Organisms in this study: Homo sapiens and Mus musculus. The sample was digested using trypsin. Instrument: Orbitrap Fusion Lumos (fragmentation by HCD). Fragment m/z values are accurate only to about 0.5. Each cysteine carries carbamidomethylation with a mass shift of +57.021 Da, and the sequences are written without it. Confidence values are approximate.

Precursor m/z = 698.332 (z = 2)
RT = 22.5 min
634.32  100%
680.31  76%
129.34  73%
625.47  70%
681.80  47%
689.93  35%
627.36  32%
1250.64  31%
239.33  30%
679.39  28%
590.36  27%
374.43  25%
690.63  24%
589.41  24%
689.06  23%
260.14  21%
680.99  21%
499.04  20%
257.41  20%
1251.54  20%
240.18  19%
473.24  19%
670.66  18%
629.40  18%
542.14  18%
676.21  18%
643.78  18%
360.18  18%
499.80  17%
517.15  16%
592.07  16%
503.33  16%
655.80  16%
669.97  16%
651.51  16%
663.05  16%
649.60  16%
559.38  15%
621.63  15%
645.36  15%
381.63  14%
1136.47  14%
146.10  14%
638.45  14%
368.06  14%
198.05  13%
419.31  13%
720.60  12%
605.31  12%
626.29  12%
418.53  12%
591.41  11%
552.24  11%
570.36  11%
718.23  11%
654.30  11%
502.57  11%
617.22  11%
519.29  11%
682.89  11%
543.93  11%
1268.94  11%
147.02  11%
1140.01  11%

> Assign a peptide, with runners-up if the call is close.
- KQESSCSSQNIK [near certain]

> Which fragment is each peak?
m/z 239.33: b2-H2O
m/z 257.41: b2
m/z 260.14: y2
m/z 374.43: y3
m/z 473.24: b4
m/z 570.36: y10++
m/z 589.41: y5
m/z 625.47: b11++ or y11-H2O++
m/z 634.32: y11++
m/z 1136.47: b10
m/z 1250.64: y11-NH3
m/z 1251.54: y11-NH3 M+1